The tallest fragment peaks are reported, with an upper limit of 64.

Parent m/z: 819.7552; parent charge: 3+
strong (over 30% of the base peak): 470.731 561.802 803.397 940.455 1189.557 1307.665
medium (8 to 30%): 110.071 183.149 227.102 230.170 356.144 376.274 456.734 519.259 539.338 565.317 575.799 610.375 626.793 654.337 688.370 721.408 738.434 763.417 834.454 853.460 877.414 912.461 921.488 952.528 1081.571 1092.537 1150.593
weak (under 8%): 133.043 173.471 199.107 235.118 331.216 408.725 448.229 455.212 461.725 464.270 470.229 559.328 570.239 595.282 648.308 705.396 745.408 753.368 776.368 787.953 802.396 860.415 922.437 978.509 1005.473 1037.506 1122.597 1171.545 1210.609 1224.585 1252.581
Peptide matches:
1. [TMT6plex]-TVEEDHPIPEEVDQAYK[TMT6plex]	0.99
Mods: a TMT 6/10/11-plex tag on the N-terminus and a TMT 6/10/11-plex tag on K17; Monoisotopic mass: 2456.2477 Da; Mass error: -1.6 ppm; Matched intensity: 67%; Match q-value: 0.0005; Protein's organism: Chaetomium thermophilum; Order not shown by the fragments: V2-E3
Ion assignments:
  803.397 b5
  1307.665 y9
  470.731 b6++
  940.455 b6
  110.071 imm. H
  519.259 b7++
  853.460 y5
  738.434 y4
  575.799 b8++
  539.338 y2
  610.375 y3
  376.274 y1
  912.461 a6
  654.337 y9++
  952.528 y6
  356.144 internal-PEE
  1150.593 b8
  1081.571 y7
  230.170 whole tag
  688.370 b4
  721.408 y4-NH3
  227.102 internal-PE
  1122.597 a8
  570.239 internal-PEEVD
  559.328 b3
  455.212 internal-PEEV
  1037.506 b7
  922.437 b6-H2O
  753.368 b11++
  1210.609 y8
  235.118 internal-HP
  860.415 b13++
  461.725 b6-H2O++
  331.216 b1
  199.107 internal-PE-CO

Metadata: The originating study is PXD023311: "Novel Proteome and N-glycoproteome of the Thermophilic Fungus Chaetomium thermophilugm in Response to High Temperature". The sample analysed here came from Thermochaetoides thermophila. Sample conditions: strain: CGMCC 3.17990; material: mycelium; medium: CCM medium; time: 3 days growth; temperature: 30, 50 and 55 °C mixed in one TMT set; fraction: 5. Digestion of the proteins employed trypsin. Tandem mass spectra were obtained on Q Exactive Plus by means of HCD fragmentation.